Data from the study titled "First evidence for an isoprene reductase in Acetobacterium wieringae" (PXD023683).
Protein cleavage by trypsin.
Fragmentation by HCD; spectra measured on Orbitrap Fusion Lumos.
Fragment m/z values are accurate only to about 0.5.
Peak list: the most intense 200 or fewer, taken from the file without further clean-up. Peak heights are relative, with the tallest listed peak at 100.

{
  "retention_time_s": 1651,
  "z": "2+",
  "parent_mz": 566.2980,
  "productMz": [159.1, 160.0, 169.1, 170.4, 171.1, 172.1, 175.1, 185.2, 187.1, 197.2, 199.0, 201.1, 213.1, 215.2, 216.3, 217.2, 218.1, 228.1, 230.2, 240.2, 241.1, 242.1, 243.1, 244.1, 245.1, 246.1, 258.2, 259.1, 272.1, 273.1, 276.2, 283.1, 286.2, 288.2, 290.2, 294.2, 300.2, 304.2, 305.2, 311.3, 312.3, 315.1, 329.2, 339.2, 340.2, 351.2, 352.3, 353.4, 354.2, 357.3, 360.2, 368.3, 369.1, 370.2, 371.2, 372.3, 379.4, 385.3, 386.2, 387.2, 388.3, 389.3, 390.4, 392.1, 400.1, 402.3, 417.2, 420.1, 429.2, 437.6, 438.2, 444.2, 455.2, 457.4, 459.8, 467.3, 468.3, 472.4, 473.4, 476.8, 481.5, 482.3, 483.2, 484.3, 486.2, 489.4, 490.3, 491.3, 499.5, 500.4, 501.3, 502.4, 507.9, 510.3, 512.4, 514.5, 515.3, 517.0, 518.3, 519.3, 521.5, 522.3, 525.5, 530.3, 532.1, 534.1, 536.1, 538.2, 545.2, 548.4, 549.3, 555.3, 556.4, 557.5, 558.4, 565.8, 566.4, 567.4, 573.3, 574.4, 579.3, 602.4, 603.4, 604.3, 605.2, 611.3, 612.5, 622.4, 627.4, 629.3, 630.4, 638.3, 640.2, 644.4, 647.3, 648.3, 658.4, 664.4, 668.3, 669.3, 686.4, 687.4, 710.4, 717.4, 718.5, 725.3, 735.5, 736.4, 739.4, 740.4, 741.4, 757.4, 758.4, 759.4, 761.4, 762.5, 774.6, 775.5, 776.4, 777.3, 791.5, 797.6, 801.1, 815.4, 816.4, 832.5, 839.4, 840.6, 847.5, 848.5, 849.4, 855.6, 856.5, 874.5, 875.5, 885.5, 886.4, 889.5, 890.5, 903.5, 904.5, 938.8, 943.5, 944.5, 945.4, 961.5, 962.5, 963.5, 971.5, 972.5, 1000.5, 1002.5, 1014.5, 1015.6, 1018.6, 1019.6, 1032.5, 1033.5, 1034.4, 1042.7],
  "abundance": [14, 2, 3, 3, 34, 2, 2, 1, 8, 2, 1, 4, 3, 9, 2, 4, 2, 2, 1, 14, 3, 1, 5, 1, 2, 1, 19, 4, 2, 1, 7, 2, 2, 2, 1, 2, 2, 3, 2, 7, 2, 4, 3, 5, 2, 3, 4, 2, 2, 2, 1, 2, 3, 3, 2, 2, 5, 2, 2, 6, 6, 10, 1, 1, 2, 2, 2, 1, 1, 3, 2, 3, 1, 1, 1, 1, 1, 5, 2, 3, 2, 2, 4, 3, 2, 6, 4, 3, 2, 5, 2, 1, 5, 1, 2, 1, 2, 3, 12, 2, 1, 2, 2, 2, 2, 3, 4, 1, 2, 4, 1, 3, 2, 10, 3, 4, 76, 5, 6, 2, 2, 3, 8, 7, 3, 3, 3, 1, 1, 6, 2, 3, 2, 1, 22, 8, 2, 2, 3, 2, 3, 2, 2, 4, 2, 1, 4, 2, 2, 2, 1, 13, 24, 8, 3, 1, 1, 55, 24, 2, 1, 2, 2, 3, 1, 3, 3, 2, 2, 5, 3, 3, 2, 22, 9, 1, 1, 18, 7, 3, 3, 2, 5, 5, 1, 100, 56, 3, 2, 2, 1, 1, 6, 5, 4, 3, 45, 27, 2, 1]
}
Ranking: {"VASVQEELEK": 0.99}
PTMs: none; Chemical formula: C48H82N12O19; Theoretical neutral mass: 1130.5819 Da; Error: -0.4 ppm; Intensity explained: 51%; Backbone bonds with an ion: 8 of 9
Fragment matches:
y2	276.2
y3	389.3
y4	518.3
y5	647.3
y6	775.5
y7	874.5
y8	961.5
y9	1032.5
b2	171.1
b3	258.2
b4	357.3
y3-NH3	372.3
y5-H2O	629.3
y6-H2O	757.4
y6-NH3	758.4
y8-H2O	943.5
y9-H2O	1014.5
b3-H2O	240.2
b4-H2O	339.2
b8-NH3	839.4
a4	329.2
p-H2O++	557.5
y3 iso1	390.4
y4 iso1	519.3
y5-H2O iso1	630.4
y5 iso1	648.3
y6-NH3 iso1	759.4
y6 iso1	776.4
b8-NH3 iso1	840.6
y7 iso1	875.5
y8 iso1	962.5
y9 iso1	1033.5